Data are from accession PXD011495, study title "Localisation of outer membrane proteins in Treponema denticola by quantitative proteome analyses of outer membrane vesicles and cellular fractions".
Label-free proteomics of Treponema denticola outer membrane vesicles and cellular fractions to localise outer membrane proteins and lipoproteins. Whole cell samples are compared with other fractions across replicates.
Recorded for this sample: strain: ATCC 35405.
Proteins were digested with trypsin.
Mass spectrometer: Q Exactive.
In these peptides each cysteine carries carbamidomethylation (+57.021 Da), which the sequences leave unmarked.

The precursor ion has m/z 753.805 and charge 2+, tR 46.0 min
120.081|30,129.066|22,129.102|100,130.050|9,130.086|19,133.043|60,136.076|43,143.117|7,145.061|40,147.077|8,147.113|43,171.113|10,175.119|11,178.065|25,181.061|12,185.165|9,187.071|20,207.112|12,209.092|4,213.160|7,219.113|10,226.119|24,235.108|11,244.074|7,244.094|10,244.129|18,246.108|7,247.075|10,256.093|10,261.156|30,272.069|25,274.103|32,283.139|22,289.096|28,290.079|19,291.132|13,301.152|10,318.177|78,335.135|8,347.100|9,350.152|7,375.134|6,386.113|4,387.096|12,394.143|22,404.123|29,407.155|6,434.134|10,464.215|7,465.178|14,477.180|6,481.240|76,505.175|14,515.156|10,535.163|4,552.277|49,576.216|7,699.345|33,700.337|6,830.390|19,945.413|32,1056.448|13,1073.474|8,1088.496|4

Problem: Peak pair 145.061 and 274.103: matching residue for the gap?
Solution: Gap: 129.042 | Match: glutamate (E) | Residue mass: 129.043

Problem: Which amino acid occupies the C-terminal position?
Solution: Lysine, written K.

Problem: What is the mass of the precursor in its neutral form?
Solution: First m/z − 1.00728, then × 2: 1505.595 Da.

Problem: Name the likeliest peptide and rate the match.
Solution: SGECQDMFAYGNK
ID confidence: 0.99

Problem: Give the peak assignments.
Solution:
  120.08 imm F
  129.10 y1-H2O
  130.09 y1-NH3
  133.04 imm C(cam)
  136.08 imm Y
  145.06 b2
  147.11 y1
  187.07 int. GE
  207.11 int. AY-CO
  219.11 int. FA
  235.11 int. AY
  244.09 int. QD
  244.13 y2-NH3
  246.11 a3
  247.08 int. DM
  256.09 b3-H2O
  261.16 y2
  272.07 int. EC-H2O
  274.10 b3
  289.10 int. CQ
  290.08 int. EC
  301.15 y3-NH3
  318.18 y3
  335.14 int. YGN
  347.10 int. GEC
  350.15 int. MFA
  375.13 int. QDM
  394.14 int. DMF
  404.12 int. CQD
  434.13 b4
  464.22 y4-NH3
  465.18 int. DMFA
  481.24 y4
  535.16 int. CQDM
  552.28 y5
  699.35 y6
  830.39 y7
  945.41 y8
  1056.45 y9-NH3
  1073.47 y9

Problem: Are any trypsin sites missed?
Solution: None.

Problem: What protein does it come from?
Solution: Antigen, putative (TDE_2542, Q73JZ7), residues 316 to 328.